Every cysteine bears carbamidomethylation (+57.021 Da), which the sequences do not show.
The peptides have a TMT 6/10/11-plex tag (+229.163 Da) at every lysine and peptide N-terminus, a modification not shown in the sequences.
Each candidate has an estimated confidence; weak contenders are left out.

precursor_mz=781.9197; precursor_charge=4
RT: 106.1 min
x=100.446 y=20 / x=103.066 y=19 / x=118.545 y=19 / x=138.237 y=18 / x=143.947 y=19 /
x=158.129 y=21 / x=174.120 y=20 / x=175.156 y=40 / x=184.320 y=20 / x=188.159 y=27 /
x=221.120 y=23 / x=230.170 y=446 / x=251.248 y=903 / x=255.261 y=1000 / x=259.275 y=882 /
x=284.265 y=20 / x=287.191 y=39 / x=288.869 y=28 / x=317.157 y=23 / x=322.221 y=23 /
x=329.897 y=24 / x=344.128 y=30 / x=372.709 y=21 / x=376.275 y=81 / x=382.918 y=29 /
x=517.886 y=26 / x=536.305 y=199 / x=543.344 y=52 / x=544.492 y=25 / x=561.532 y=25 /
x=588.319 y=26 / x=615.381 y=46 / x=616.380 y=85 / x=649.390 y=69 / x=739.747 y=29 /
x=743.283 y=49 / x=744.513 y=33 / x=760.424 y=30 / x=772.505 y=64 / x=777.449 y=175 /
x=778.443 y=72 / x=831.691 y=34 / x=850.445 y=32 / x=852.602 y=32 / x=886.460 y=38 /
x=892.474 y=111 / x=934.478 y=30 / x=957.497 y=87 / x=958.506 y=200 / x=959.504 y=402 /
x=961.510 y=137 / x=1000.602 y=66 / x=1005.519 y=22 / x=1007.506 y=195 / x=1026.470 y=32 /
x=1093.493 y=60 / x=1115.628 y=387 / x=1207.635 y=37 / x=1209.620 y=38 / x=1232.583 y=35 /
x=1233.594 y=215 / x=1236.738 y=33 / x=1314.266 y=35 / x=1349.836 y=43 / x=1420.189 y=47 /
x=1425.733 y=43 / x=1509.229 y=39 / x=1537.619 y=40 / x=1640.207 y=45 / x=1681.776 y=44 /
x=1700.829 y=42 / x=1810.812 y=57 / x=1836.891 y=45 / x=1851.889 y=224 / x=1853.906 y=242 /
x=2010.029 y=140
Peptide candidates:
1. GGKAPMDPGSGEAFKDDQICK (0.99)
Chemical formula: C124[13C]16H226N30[15N]4O41S2; Calculated monoisotopic mass: 3123.6504 Da; Share of listed intensity explained: 25%; Backbone bonds with an ion: 10 of 20; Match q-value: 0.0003; Protein match: DJ-1/PfpI domain-containing protein (MGAL_10B009790, A0A8B6DHR2)
Marked peaks: 230.170 [intact tag], 1115.628 [b7], 536.305 [y2], 1007.506 [y6], 777.449 [y4], 2010.029 [y14], 892.474 [y5], 376.275 [y1], 649.390 [y3], 1000.602 [b6], 772.505 [b4], 287.191 [b1], 744.513 [a4], 760.424 [y4-NH3], 1005.519 [y14++]

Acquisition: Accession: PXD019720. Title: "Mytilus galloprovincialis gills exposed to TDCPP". The sample originates from Mytilus galloprovincialis. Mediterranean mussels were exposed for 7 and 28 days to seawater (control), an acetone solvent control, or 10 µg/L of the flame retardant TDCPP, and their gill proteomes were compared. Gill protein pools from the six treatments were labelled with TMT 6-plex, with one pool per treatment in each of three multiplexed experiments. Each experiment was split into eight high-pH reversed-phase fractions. Conditions of this sample: run type: fraction series; material: gills; mixed conditions: control, solvent control (acetone) and TDCPP 10 µg/L at 7 and 28 days; extract: high pH reversed-phase peptide fraction; fraction: fraction 5. The peptides come from proteins digested with trypsin. Which instrument? LTQ Orbitrap Elite.